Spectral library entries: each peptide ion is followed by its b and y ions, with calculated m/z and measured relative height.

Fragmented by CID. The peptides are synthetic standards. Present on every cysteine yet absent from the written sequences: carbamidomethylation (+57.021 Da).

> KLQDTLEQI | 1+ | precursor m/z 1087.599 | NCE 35
370.245 6 b3
389.203 2 y3
485.272 24 b4
502.287 1 y4
586.320 9 b5
603.335 3 y5
699.404 38 b6
718.362 1 y6
828.446 91 b7
846.420 5 y7
956.505 100 b8
959.504 10 y8

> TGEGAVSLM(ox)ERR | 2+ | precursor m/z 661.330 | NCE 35
288.119 4 b3
331.220 77 y2
345.140 2 b4
404.211 3 y6^2
416.178 7 b5
453.745 2 y7^2
460.263 4 y3
489.263 5 y8^2
515.246 11 b6
517.774 87 y9^2
582.296 6 y10^2
602.278 4 b7
607.298 100 y4
610.806 6 y11^2
715.362 3 b8
720.382 2 y5
807.414 7 y6
862.398 1 b9
906.483 1 y7
977.520 1 y8
991.440 24 b10
1034.541 1 y9
1147.541 15 b11
1163.584 1 y10
1220.605 1 y11

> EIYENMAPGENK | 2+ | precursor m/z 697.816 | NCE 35
243.134 2 b2
261.156 5 y2
308.158 1 y6^2
390.198 1 y3
406.197 1 b3
447.220 2 y4
495.221 1 y9^2
535.240 3 b4
544.273 100 y5
576.753 17 y10^2
615.310 33 y6
633.295 3 y11^2
649.283 3 b5
746.350 10 y7
780.323 11 b6
851.360 28 b7
860.393 14 y8
948.413 1 b8
989.436 7 y9
1005.435 1 b9
1134.477 5 b10
1152.499 13 y10
1248.520 2 b11
1265.583 1 y11

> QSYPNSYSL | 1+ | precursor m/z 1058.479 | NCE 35
379.161 1 b3
382.197 1 y3
469.229 1 y4
476.214 1 b4
583.272 1 y5
590.257 6 b5
677.289 4 b6
680.325 100 y6
840.352 14 b7
843.388 36 y7
927.384 7 b8
930.420 1 y8